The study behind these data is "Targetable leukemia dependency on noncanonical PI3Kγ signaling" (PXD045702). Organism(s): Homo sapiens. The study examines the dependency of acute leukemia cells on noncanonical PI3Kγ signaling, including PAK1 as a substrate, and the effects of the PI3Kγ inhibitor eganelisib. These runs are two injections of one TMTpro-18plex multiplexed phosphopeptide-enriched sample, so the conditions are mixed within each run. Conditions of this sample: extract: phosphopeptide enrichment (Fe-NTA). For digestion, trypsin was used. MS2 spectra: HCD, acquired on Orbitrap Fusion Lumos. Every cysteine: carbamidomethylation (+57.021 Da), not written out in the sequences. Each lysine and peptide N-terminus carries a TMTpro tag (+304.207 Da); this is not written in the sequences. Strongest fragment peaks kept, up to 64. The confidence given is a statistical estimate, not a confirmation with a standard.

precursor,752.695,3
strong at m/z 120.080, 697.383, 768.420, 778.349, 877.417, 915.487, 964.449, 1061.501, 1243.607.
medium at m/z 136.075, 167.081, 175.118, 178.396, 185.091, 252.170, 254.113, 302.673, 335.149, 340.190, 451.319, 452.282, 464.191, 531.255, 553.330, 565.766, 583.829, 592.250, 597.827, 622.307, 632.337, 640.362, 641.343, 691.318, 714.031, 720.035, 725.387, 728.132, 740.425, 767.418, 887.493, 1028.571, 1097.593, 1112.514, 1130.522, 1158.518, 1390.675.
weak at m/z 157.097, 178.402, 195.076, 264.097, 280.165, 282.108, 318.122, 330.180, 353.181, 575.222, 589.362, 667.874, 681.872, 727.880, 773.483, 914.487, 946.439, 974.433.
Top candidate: FTSGAFLS(ph)PSVSVQECR (99%)
PTMs: phosphorylation on S8
Chemical formula: C89[13C]7H152N23[15N]2O33PS
Bonds covered: 16 of 16
Protein match: Nuclear pore complex protein Nup98-Nup96 (NUP98, P52948)
Observed mass: 2255.063 Da
Order not shown by the fragments: none
Matched peaks:
- imm F, 120.080
- int(PS-CO), 157.097
- int(PS-H2O), 167.081
- y1, 175.118
- int(PS), 185.091
- y2-NH3, 318.122
- y2, 335.149
- b1, 452.282
- y3, 464.191
- y9++, 531.255
- b2, 553.330
- y10-H3PO4++, 565.766
- y4-NH3, 575.222
- y4, 592.250
- y11-H3PO4++, 622.307
- b3, 640.362
- y5, 691.318
- b4, 697.383
- precursor-H3PO4+++, 720.035
- a5, 740.425
- b5, 768.420
- y6, 778.349
- y7, 877.417
- a6, 887.493
- b6, 915.487
- y8-H2O, 946.439
- y8, 964.449
- b7, 1028.571
- y9, 1061.501
- b8-H3PO4, 1097.593
- y10-H3PO4, 1130.522
- y11-H3PO4, 1243.607
- y12-H3PO4, 1390.675